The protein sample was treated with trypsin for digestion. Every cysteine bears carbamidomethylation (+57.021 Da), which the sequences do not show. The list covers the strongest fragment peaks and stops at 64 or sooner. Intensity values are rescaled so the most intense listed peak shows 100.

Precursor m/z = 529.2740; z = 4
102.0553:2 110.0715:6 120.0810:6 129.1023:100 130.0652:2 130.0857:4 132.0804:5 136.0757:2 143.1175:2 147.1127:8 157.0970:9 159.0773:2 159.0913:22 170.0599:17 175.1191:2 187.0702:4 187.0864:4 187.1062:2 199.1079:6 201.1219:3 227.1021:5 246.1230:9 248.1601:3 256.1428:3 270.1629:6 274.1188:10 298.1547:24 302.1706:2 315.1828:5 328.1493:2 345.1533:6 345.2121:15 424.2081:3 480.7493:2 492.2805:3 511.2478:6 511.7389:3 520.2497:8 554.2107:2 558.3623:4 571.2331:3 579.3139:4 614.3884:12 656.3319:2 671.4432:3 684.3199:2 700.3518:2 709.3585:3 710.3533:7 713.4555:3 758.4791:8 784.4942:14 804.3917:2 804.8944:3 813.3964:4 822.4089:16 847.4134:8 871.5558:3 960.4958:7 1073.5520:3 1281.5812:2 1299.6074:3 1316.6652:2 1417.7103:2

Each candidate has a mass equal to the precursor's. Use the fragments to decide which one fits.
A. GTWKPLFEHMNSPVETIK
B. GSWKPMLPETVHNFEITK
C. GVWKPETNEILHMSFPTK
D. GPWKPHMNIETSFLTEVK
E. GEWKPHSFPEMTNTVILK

C fits best.

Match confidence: almost certain
Peak assignments: 102.06 immonium E, 110.07 immonium H, 120.08 immonium F, 129.10 a2, 130.09 y1-NH3, 147.11 y1, 157.10 b2, 159.09 immonium W, 199.11 int(PT), 227.10 int(PE), 248.16 y2, 315.18 a3, 328.15 int(PET), 345.21 y3, 424.21 y7^2, 480.75 y8^2, 492.28 y4, 571.23 int(PETNE), 579.31 y5, 684.32 int(PETNEI), 700.35 y12-H2O^2, 709.36 y12^2, 710.35 y6, 813.40 y14-H2O^2, 822.41 y14^2, 847.41 y7, 960.50 y8, 1316.67 y11, 1417.71 y12
Probable second peptide in the scan: GELSIGQLLK/2 at m/z 529.32, with 187.07 b2, 558.36 y5, 671.44 y6, 758.48 y7, 871.56 y8